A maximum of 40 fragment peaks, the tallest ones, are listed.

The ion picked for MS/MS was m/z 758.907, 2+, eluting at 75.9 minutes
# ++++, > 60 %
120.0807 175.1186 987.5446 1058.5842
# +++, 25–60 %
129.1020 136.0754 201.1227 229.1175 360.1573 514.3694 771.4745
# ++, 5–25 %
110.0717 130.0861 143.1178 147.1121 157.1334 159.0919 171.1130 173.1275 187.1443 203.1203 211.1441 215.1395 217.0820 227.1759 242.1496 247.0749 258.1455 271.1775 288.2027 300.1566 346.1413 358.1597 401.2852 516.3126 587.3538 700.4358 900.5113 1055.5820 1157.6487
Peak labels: y1 +R 175.12, y2 +I 288.20, y3 +L 401.29, y4 +D 516.31, y5 +A 587.35, y6 +L 700.44, y7 +A 771.47, y8 +E 900.51, y9 +S 987.54, y10 +A 1058.58, y11 +V 1157.65, b2 +ID 229.12, b3 +M 360.16, y2-NH3 271.18, a2 201.12, internal VA-CO 143.12, internal VA 171.11, internal SE 217.08, internal LI 227.18, internal DM 247.07, internal VAS 258.15, internal LAD 300.16, internal DMV 346.14
Possible peptides:
#1 IDMVASEALADLIR 99%
Modified residues: none
Molecular formula: C65H113N17O22S
Calculated mass: 1515.7967 Da
Explained intensity: 59%
Backbone bonds with an ion: 12 of 13
Species: Phaeodactylum tricornutum
Measured neutral mass: 1515.799 Da
Residues whose order the peaks leave open: I1-D2

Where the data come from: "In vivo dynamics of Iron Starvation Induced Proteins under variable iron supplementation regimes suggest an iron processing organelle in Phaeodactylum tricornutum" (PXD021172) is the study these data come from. The sample was taken from Phaeodactylum tricornutum. Proteins were cut into peptides with trypsin. Data acquired on Q Exactive Plus.